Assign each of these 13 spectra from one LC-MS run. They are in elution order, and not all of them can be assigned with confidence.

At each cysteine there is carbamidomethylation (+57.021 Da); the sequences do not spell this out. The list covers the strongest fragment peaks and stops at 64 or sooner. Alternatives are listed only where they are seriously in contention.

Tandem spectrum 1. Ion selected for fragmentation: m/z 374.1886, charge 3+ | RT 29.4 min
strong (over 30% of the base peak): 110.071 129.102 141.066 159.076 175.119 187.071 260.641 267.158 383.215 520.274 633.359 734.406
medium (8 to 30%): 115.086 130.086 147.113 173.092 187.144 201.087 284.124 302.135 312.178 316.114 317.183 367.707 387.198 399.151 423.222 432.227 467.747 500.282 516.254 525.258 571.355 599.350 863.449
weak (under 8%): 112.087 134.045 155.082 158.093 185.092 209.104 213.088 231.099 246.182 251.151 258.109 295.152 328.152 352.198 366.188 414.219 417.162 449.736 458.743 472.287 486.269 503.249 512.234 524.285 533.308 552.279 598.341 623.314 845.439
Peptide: ADAETLHAHR, probability 99%
Chemical formula: C46H73N17O16
Theoretical neutral mass: 1119.5421 Da
Peak assignments: y4 (520.274) | a2 (159.076) | y3 (383.215) | y1 (175.119) | b2 (187.071) | y4++ (260.641) | y6 (734.406) | y5 (633.359) | immonium H (110.071) | y8++ (467.747) | y6++ (367.707) | y2 (312.178) | int. AE (201.087) | y7-H2O++ (423.222) | int. AE-CO (173.092) | y5++ (317.183) | y9++ (525.258) | int. AET (302.135) | y7 (863.449) | y7++ (432.227) | int. DAE (316.114) | int. AET-H2O (284.124) | y9-H2O++ (516.254) | y4-NH3 (503.249) | int. HA (209.104) | y2-NH3 (295.152) | immonium R-NH3 (112.087) | int. DAET (417.162) | int. ET-H2O (213.088) | y7-H2O (845.439) | int. LH (251.151) | int. TLH (352.198) | y3-NH3 (366.188) | y8-H2O++ (458.743) | b3 (258.109) | y1-NH3 (158.093) | int. ET (231.099)

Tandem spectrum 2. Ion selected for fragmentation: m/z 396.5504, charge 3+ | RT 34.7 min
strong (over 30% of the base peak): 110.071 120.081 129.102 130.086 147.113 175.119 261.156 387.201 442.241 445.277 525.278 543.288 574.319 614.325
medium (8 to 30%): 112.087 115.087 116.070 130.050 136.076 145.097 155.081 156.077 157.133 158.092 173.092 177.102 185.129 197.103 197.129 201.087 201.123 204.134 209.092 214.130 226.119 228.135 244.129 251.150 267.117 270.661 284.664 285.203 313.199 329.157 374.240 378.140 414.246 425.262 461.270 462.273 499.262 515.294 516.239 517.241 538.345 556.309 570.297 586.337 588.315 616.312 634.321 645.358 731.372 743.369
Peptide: GRVETAEAINK, probability 99%
Chemical formula: C49H86N16O18
Theoretical neutral mass: 1186.6306 Da
Peak assignments: y1-H2O (129.102) | y2 (261.156) | y1 (147.113) | b5 (543.288) | y4 (445.277) | b4 (442.241) | b5-H2O (525.278) | b6 (614.325) | y5 (574.319) | y1-NH3 (130.086) | y3 (374.240) | y2-NH3 (244.129) | a4 (414.246) | b2 (214.130) | y5-H2O (556.309) | a5 (515.294) | b2-NH3 (197.103) | immonium R-NH3 (112.087) | b7 (743.369) | b3 (313.199) | a3 (285.203) | y6 (645.358)

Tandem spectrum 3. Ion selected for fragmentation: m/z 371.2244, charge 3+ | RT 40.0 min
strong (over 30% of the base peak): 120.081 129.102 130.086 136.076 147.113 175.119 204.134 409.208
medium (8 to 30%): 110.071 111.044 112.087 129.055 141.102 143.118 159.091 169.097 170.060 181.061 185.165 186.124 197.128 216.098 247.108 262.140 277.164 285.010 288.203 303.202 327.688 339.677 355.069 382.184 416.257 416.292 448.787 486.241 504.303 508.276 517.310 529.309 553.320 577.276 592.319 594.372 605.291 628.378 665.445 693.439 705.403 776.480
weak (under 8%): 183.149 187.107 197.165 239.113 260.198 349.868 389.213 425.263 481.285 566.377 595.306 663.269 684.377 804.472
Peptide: SQNRPILVGK, probability 99%
Chemical formula: C48H86N16O14
Theoretical neutral mass: 1110.6509 Da
Peak assignments: y1-H2O (129.102) | y1 (147.113) | y2 (204.134) | y1-NH3 (130.086) | y8++ (448.787) | y3 (303.202) | y9-NH3++ (504.303) | y2-H2O (186.124) | b2 (216.098) | immonium R-NH3 (112.087) | b4 (486.241) | y2-NH3 (187.107) | int. NRPI (481.285)

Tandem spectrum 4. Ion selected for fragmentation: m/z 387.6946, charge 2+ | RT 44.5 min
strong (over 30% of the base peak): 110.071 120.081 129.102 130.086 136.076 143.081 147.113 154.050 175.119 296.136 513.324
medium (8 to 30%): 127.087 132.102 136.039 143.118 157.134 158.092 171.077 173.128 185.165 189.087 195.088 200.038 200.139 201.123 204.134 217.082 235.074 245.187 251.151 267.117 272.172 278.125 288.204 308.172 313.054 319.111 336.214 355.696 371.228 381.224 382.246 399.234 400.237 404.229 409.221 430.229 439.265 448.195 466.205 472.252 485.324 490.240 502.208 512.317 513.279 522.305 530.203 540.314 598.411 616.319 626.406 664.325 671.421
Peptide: SM[Oxidation]TGHLL, probability 80%
Peak assignments: immonium H (110.071) | y5 (540.314) | b5-CH4SO (466.205) | y5-H2O (522.305) | y3 (382.246) | y4 (439.265) | y1 (132.102) | b5 (530.203) | b2-CH4SO (171.077) | y2 (245.187) | a5 (502.208) | b2 (235.074) | parent-CH4SO++ (355.696)

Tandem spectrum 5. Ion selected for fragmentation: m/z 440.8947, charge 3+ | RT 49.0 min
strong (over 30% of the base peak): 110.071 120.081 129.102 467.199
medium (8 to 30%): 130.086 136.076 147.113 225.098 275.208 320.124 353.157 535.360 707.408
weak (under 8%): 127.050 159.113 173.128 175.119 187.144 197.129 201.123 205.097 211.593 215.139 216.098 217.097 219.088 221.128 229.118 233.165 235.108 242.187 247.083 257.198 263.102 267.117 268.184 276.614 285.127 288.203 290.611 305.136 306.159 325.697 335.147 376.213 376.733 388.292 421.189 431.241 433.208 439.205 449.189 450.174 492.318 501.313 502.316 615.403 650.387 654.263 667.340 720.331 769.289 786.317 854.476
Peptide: HSQNFGDFLKK, probability 99%
Chemical formula: C60H89N17O17
Theoretical neutral mass: 1319.6622 Da
Peak assignments: immonium F (120.081) | y1-H2O (129.102) | b4 (467.199) | immonium H (110.071) | y6 (707.408) | b2 (225.098) | y2 (275.208) | y1 (147.113) | int. FGD (320.124) | b3 (353.157) | y4 (535.360) | y1-NH3 (130.086) | y3 (388.292) | y5 (650.387) | a4 (439.205) | int. LK (242.187) | b4-H2O (449.189) | b3-H2O (335.147) | y4++ (268.184) | int. DF-CO (235.108) | int. DF (263.102) | b7 (786.317) | int. GDFL (433.208) | y2-H2O (257.198) | y7 (854.476) | b7-NH3 (769.289) | int. SQ (216.098) | b4-NH3 (450.174) | b6-NH3 (654.263) | y5++ (325.697) | int. FG (205.097)

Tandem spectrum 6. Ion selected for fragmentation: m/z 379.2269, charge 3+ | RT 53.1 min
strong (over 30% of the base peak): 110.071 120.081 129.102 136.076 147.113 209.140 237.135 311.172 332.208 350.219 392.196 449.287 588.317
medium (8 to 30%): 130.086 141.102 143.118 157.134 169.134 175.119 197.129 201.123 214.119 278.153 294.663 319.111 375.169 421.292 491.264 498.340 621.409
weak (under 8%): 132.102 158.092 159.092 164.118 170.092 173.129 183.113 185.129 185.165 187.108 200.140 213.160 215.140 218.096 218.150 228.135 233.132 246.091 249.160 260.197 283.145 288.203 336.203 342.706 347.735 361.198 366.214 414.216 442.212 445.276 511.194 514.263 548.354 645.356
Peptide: HVIVVPVNMK, probability 99%
Chemical formula: C52H90N14O12S
Theoretical neutral mass: 1134.6583 Da
Peak assignments: b4 (449.287) | y5 (588.317) | b3 (350.219) | b2 (237.135) | immonium H (110.071) | int. PVN (311.172) | y1-H2O (129.102) | b3-H2O (332.208) | a2 (209.140) | y3 (392.196) | y1 (147.113) | y5++ (294.663) | int. VP-CO (169.134) | y4 (491.264) | int. VP (197.129) | y1-NH3 (130.086) | a4 (421.292) | y2 (278.153) | y3-NH3 (375.169) | int. VN (214.119) | int. VI-CO (185.165) | int. PVNM (442.212) | int. NM-CO (218.096) | b5 (548.354) | int. VI (213.160) | int. NM (246.091)

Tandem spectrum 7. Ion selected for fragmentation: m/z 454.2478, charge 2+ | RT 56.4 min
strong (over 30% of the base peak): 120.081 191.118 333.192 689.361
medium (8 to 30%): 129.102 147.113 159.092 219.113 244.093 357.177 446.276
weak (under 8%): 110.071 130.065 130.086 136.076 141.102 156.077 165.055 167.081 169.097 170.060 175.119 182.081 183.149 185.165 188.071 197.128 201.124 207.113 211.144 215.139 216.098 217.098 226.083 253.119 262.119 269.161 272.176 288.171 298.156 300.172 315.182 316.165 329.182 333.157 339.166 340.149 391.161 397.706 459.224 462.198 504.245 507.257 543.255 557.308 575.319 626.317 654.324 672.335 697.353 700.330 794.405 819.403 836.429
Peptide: LPALDEIH, probability 65%
Peak assignments: immonium H (110.071) | y1 (156.077) | y6 (697.353) | y7++ (397.706) | y5 (626.317) | a2 (183.149) | y2 (269.161) | y7 (794.405) | b2 (211.144)

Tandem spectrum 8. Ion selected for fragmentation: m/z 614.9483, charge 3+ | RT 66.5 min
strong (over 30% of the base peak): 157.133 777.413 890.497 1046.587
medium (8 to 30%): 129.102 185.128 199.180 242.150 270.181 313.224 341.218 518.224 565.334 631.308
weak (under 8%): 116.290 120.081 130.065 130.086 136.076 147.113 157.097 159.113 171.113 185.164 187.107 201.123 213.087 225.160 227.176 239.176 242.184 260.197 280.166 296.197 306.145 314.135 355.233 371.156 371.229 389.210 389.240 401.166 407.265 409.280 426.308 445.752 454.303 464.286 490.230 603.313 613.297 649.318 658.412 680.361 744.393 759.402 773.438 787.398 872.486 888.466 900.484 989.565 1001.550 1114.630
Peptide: no reliable match

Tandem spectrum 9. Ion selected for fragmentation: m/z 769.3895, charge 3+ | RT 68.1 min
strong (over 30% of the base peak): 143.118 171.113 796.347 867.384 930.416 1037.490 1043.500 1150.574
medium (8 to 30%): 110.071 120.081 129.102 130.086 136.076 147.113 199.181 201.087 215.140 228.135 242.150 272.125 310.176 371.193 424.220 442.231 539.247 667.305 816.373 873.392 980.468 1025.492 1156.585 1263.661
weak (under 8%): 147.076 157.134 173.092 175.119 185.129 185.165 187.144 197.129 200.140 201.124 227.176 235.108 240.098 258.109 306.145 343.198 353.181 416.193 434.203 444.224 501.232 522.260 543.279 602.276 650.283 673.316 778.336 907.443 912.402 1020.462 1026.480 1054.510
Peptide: AVAEATSGENLLIGIAEQDNYK, probability 99%
Chemical formula: C99H160N26O37
Theoretical neutral mass: 2305.1438 Da
Peak assignments: y9 (1037.490) | y7 (867.384) | a2 (143.118) | b2 (171.113) | y10 (1150.574) | b11 (1043.500) | y6 (796.347) | b10 (930.416) | immonium Y (136.076) | y1-H2O (129.102) | y5 (667.305) | b3 (242.150) | int. AE (201.087) | y8 (980.468) | y4 (539.247) | y3 (424.220) | b4 (371.193) | y1 (147.113) | b9 (816.373) | int. AEA (272.125) | int. LL-CO (199.181) | y11 (1263.661) | b12 (1156.585) | b11-H2O (1025.492) | int. NL (228.135) | y1-NH3 (130.086) | b5 (442.231) | y2 (310.176) | y2-NH3++ (147.076) | y5-NH3 (650.283) | b6 (543.279) | int. IA (185.129) | int. AT (173.092) | y6-H2O (778.336) | int. EQ-H2O (240.098) | int. EQ (258.109) | int. IA-CO (157.134) | b4-H2O (353.181) | int. LL (227.176) | y9-NH3 (1020.462) | b10-H2O (912.402) | b11-NH3 (1026.480) | a4 (343.198) | int. NL-CO (200.140)

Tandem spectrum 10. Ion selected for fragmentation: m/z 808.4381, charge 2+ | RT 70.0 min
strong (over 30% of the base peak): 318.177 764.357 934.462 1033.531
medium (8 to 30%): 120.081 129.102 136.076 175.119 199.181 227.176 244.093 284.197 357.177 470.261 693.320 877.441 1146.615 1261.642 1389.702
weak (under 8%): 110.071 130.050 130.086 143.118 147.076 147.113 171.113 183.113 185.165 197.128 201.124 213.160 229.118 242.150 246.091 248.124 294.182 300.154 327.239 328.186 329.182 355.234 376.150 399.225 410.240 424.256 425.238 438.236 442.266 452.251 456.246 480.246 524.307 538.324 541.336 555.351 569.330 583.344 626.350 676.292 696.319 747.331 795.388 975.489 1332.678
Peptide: LLGADLVGIAPYDE[Methyl]R, probability 90%
Chemical formula: C73H118N18O23
Theoretical neutral mass: 1614.8617 Da
Peak assignments: y8 (934.462) | y2 (318.177) | y9 (1033.531) | y6 (764.357) | a2 (199.181) | y5 (693.320) | int. LGAD (357.177) | b5 (470.261) | y13 (1389.702) | b2 (227.176) | y10 (1146.615) | y11 (1261.642) | b3 (284.197) | y7 (877.441) | int. GAD (244.093) | y1 (175.119) | immonium Y (136.076) | a5 (442.266) | b5-H2O (452.251) | y5-NH3 (676.292) | a6 (555.351) | b6 (583.344) | int. DL-CO (201.124) | int. LGA (242.150) | int. DL (229.118) | int. LV-CO (185.165) | int. LV (213.160) | int. LG (171.113) | a4 (327.239) | b4 (355.234) | int. ADLV (399.225) | y6-NH3 (747.331) | y12 (1332.678) | int. ADL (300.154) | int. DLV (328.186) | int. LG-CO (143.118) | int. PYD (376.150)

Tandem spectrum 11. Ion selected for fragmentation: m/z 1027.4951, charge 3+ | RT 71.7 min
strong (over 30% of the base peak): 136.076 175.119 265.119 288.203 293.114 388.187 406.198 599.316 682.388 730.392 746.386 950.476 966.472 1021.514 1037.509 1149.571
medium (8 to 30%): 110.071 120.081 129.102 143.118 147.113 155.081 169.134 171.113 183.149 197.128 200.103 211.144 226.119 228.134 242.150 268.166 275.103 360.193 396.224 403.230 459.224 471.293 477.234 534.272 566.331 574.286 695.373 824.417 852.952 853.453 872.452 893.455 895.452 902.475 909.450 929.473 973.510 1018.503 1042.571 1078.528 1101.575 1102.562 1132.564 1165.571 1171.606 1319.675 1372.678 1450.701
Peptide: EYIAPIGQGIEEAM[Oxidation]QN[Deamidated]GIQAGYPVMDIR, probability 85% / EYIAPIGQGIEEAM[Oxidation]Q[Deamidated]NGIQAGYPVMDIR, probability 5%
Chemical formula: C134H210N34O45S2
Theoretical neutral mass: 3079.4631 Da
Peak assignments (first sequence): y6 (730.392) | y2 (288.203) | b2 (293.114) | y8 (950.476) | b3 (406.198) | y9 (1021.514) | immonium Y (136.076) | y10 (1149.571) | y1 (175.119) | a2 (265.119) | b3-H2O (388.187) | b4 (477.234) | int. PIGQ (396.224) | int. PI-CO (183.149) | y7 (893.455) | int. PIGQGI (566.331) | y12 (1319.675) | y3 (403.230) | b5 (574.286) | b8 (872.452) | int. PI (211.144) | int. YPV (360.193) | b2-H2O (275.103) | b4-H2O (459.224) | y4 (534.272) | int. PV (197.128) | b9 (929.473) | int. QA (200.103) | int. PV-CO (169.134) | int. IG-CO (143.118) | int. IG (171.113) | int. PIG (268.166) | int. IQ (242.150) | b11 (1171.606)

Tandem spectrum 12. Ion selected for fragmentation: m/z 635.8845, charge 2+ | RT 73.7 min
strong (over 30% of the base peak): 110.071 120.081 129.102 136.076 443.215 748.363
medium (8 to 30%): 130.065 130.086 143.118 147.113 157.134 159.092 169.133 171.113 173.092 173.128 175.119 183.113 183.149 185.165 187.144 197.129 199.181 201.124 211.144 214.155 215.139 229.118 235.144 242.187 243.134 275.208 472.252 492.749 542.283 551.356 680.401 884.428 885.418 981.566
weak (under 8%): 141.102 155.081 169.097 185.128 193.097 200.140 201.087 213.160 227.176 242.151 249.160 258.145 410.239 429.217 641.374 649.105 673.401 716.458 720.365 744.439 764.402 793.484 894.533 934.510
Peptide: QLAELLTLIEK, probability 35%
Peak assignments: y1-H2O (129.102) | y1 (147.113) | y1-NH3 (130.086) | a2 (214.155) | b2 (242.151) | y2-H2O (258.145) | y6 (716.458)

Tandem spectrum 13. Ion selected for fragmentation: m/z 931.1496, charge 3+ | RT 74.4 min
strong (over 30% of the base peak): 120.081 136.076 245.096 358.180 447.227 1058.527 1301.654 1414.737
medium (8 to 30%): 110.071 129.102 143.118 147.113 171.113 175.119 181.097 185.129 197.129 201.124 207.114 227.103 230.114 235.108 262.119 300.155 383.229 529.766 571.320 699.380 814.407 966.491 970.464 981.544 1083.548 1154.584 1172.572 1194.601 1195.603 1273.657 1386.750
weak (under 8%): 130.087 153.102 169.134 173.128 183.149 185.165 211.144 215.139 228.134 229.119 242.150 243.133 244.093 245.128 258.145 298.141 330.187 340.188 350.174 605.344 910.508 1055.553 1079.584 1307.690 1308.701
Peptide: AVANVNEVIAPELEGLNPFDQPAIDR, probability 90%
Chemical formula: C123H195N33O41
Theoretical neutral mass: 2790.4188 Da
Peak assignments: immonium F (120.081) | y9 (1058.527) | y1 (175.119) | y10 (1172.572) | y5 (571.320) | b2 (171.113) | y6 (699.380) | y9++ (529.766) | a2 (143.118) | y7 (814.407) | int. LEG (300.155) | b10 (981.544) | b9 (910.508) | b2-H2O (153.102) | int. APE (298.141) | int. PEL (340.188) | b3 (242.150)

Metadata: Proteolysis was carried out with trypsin. Instrument used: Orbitrap Exploris 480. Fragmentation used: HCD.